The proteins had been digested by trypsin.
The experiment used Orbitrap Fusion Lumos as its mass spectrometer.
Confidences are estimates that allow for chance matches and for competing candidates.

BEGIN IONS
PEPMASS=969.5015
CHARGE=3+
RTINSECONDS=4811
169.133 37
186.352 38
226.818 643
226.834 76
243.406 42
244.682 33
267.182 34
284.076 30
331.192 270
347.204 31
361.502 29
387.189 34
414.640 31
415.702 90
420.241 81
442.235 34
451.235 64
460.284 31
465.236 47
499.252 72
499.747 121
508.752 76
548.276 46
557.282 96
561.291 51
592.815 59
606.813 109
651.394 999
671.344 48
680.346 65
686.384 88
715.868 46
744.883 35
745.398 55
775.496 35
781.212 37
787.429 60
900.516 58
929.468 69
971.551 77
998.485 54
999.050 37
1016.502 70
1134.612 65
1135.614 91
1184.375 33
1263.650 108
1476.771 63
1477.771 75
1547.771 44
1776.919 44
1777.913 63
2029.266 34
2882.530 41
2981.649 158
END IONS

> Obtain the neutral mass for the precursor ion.
Neutral mass = 3 × (m/z − 1.00728) = 2905.483 Da.

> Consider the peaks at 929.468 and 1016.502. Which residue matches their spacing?
gap=87.034; residue=serine (S); residue mass=87.032

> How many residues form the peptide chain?
Peptide length = 25 residues.

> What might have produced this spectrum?
* [+304.2071]-N[+0.9840]HDTGVSPVFAGGVEYAITPEIATR (confidence 95%)

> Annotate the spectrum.
* 347.204 = y3
* 387.189 = b4^2+
* 415.702 = b5^2+
* 420.241 = b1
* 460.284 = y4
* 465.236 = b6^2+
* 499.747 = b7-H2O^2+
* 508.752 = b7^2+
* 548.276 = b8-H2O^2+
* 557.282 = b8^2+
* 606.813 = b9^2+
* 671.344 = b10-H2O^2+
* 680.346 = b10^2+
* 686.384 = y6
* 715.868 = b11^2+
* 787.429 = y7
* 900.516 = y8
* 929.468 = b6
* 971.551 = y9
* 998.485 = b7-H2O
* 1016.502 = b7
* 1134.612 = y10
* 1263.650 = y11
* 1476.771 = y14
* 1477.771 = y14 isotope
* 1776.919 = y17-NH3
* 1777.913 = y17-NH3 isotope

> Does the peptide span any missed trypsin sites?
There are none.

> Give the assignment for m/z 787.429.
The identity of the m/z 787.429 peak is y7: the last 7 residues (TPEIATR), charge 1+.